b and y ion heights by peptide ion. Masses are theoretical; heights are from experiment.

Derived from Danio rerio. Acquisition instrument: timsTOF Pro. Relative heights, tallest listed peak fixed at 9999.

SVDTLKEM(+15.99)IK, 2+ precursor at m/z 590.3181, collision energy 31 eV
302.135(9823) (b3)
403.182(6664) (b4)
407.232(6313) (y3)
516.266(9999) (b5)
536.275(5087) (y4)
644.361(4912) (b6)
664.370(4560) (y5)
773.404(9120) (b7)
777.454(5966) (y6)
878.502(9472) (y7)
920.439(5087) (b8)
993.529(1578) (y8)

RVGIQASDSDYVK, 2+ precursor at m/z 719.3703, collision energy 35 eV
246.181(2912) (y2)
256.177(3701) (b2)
313.198(3542) (b3)
409.245(5590) (y3)
426.282(6298) (b4)
524.271(1417) (y4)
554.341(4960) (b5)
611.304(3857) (y5)
625.378(6298) (b6)
712.410(1575) (b7)
813.362(1811) (y7)
827.437(9999) (b8)
884.400(1889) (y8)
914.469(709) (b9)
1012.458(2912) (y9)
1029.496(7875) (b10)
1182.564(866) (y11)
1192.559(1654) (b11)
1291.628(4331) (b12)

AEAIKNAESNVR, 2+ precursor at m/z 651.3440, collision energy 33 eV
201.087(1226) (b2)
272.124(5517) (b3)
274.187(2261) (y2)
385.208(2834) (b4)
388.230(1111) (y3)
475.262(1379) (y4)
513.303(1149) (b5)
604.305(3601) (y5)
627.346(1111) (b6)
675.342(7358) (y6)
698.383(498) (b7)
789.385(7509) (y7)
827.426(804) (b8)
917.480(9999) (y8)
1030.564(690) (y9)
1101.601(421) (y10)

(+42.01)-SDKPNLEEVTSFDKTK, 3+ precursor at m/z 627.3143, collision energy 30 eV
248.160(334) (y2)
292.637(418) (b5++)
319.679(334) (y5++)
349.179(707) (b6++)
363.195(654) (y6++)
373.172(1094) (b3)
376.255(1581) (y3)
413.701(1847) (b7++)
413.719(349) (y7++)
463.253(1033) (y8++)
470.225(973) (b4)
478.222(1254) (b8++)
491.282(1960) (y4)
527.756(889) (b9++)
527.774(342) (y9++)
578.280(1338) (b10++)
584.267(2820) (b5)
592.296(737) (y10++)
621.796(448) (b11++)
638.351(3100) (y5)
648.838(152) (y11++)
695.330(182) (b12++)
697.352(3776) (b6)
705.859(327) (y12++)
725.383(5000) (y6)
754.386(2514) (y13++)
818.433(828) (y14++)
826.394(5082) (b7)
826.430(9999) (y7)
867.415(654) (b15++)
875.947(684) (y15++)
925.499(3532) (y8)
955.437(6035) (b8)
1054.505(1367) (b9)
1054.542(1975) (y9)
1155.553(342) (b10)
1183.584(388) (y10)
1242.585(213) (b11)
1296.668(91) (y11)
1410.711(236) (y12)
1504.680(68) (b13)

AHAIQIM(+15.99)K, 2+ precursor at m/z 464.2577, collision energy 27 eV
209.103(8442) (b2)
280.140(4311) (b3)
294.148(2275) (y2)
393.224(3833) (b4)
407.232(9999) (y3)
521.283(6464) (b5)
535.291(1797) (y4)
634.367(3713) (b6)
648.375(2455) (y5)
719.412(7846) (y6)
781.403(1496) (b7)

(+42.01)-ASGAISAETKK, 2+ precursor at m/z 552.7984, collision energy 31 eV
258.108(691) (b3)
275.208(346) (y2)
329.146(3510) (b4)
376.255(2553) (y3)
442.230(931) (b5)
505.298(1595) (y4)
529.262(239) (b6)
576.335(1091) (y5)
600.299(1223) (b7)
663.367(9999) (y6)
776.451(2873) (y7)
847.488(1170) (y8)
904.510(1356) (y9)
991.542(1277) (y10)

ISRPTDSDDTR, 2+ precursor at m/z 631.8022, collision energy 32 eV
276.167(7406) (y2)
357.224(9813) (b3)
391.194(9999) (y3)
593.253(9071) (y5)
670.352(1666) (b6)
708.279(3518) (y6)
809.327(3332) (y7)
872.411(8520) (b8)
906.380(7221) (y8)
987.438(7963) (b9)
1088.485(4074) (b10)

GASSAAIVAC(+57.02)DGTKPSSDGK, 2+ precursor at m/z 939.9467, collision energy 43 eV
204.134(3479) (y2)
319.161(3623) (y3)
374.167(6523) (b5)
406.193(3332) (y4)
445.204(8407) (b6)
493.225(5942) (y5)
558.288(6376) (b7)
590.278(9999) (y6)
657.357(3767) (b8)
718.373(3332) (y7)
728.394(3767) (b9)
819.421(6230) (y8)
876.442(4782) (y9)
888.424(3332) (b10)
991.469(2754) (y10)
1003.451(4782) (b11)
1060.473(3188) (b12)
1151.500(3479) (y11)
1222.537(6523) (y12)
1289.615(1305) (b14)
1321.605(1305) (y13)

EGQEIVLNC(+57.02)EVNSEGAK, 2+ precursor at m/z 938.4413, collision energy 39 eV
275.171(6323) (y3)
315.130(7060) (b3)
404.214(1323) (y4)
444.173(1617) (b4)
491.246(8383) (y5)
557.257(9999) (b5)
605.289(5737) (y6)
656.325(6913) (b6)
704.357(3530) (y7)
769.409(7353) (b7)
833.400(8383) (y8)
993.431(3235) (y9)
1107.474(4707) (y10)
1172.525(1323) (b10)
1220.558(1471) (y11)
1319.626(1323) (y12)

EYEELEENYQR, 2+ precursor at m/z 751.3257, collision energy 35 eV
293.113(7680) (b2)
303.178(9999) (y2)
422.156(8749) (b3)
466.241(9106) (y3)
551.198(1608) (b4)
580.284(8393) (y4)
664.282(2322) (b5)
709.326(6430) (y5)
838.369(5712) (y6)
951.453(3215) (y7)
1080.496(7319) (y8)

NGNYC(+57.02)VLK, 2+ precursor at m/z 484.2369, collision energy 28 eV
260.197(4611) (y2)
286.115(1814) (b3)
359.265(3938) (y3)
449.178(2435) (b4)
519.296(9999) (y4)
682.359(9379) (y5)
708.277(1191) (b6)
796.402(3989) (y6)
853.424(2280) (y7)

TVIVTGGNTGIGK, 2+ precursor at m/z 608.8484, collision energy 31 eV
201.123(2237) (b2)
314.207(9999) (b3)
317.218(2237) (y3)
374.240(3427) (y4)
413.276(629) (b4)
475.287(1817) (y5)
514.324(3986) (b5)
589.330(1678) (y6)
646.352(3635) (y7)
703.373(8529) (y8)
804.421(6015) (y9)
903.489(2727) (y10)
1016.573(3076) (y11)

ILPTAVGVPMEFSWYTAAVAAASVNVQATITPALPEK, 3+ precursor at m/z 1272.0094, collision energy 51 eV
324.228(3674) (b3)
373.208(8119) (y3)
425.276(4272) (b4)
486.292(2392) (y4)
496.313(1965) (b5)
557.329(1880) (y5)
595.381(2734) (b6)
634.366(3332) (y12++)
652.403(2563) (b7)
654.382(9999) (y6)
751.471(6069) (b8)
755.430(6410) (y7)
784.438(2221) (y15++)
848.524(2905) (b9)
855.475(2905) (y17++)
868.514(854) (y8)
890.994(2307) (y18++)
940.528(5468) (y19++)
969.562(1965) (y9)
1011.565(2051) (y21++)
1040.599(4016) (y10)
1108.607(1880) (b11)
1168.657(4016) (y11)
1267.726(769) (y12)
1342.708(769) (b13)
1381.769(940) (y13)
1532.278(3076) (y29++)
1659.858(1965) (y32++)

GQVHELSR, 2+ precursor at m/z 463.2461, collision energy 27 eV
262.151(1230) (y2)
285.156(628) (b3)
375.235(2749) (y3)
422.215(1021) (b4)
504.278(9999) (y4)
551.257(1439) (b5)
641.337(7695) (y5)
664.341(759) (b6)
740.405(3376) (y6)
868.464(2617) (y7)